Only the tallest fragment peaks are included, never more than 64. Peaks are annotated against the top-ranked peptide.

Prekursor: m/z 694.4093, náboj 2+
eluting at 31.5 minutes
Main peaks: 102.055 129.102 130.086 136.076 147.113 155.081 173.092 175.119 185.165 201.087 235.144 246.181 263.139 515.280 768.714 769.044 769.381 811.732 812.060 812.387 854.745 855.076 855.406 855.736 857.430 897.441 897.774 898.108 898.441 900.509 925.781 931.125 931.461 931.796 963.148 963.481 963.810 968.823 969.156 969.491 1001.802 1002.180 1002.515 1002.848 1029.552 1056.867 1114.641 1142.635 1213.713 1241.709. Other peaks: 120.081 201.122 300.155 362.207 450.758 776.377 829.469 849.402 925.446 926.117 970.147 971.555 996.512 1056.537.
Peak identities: 147.113 y1 +K; 246.181 y2 +V; 971.555 y9; 829.469 b7; 900.509 b8 +A; 450.758 b8++; 1029.552 b9 +E; 515.280 b9++; 1142.635 b10 +L; 1241.709 b11 +V; 129.102 y1-H2O; 130.086 y1-NH3; 1114.641 a10; 1213.713 a11; 102.055 imm E; 120.081 imm F
Match: LFRPFPAAELVK
Probability correct: 99%
Lower-ranked matches: none found
Elemental formula: C68H106N16O15; Error: +1.2 ppm; Intensity explained: 22%; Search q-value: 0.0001; Taxon: Akkermansia muciniphila

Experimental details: This one is from Akkermansia muciniphila ATCC BAA-835. Sample details: strain: MucT (ATCC BAA-835); material: cells; medium: basal medium; treatment: vehicle control; time: 12 h. Digestion: trypsin. Note that the data were acquired on Orbitrap Exploris 480 with HCD fragmentation.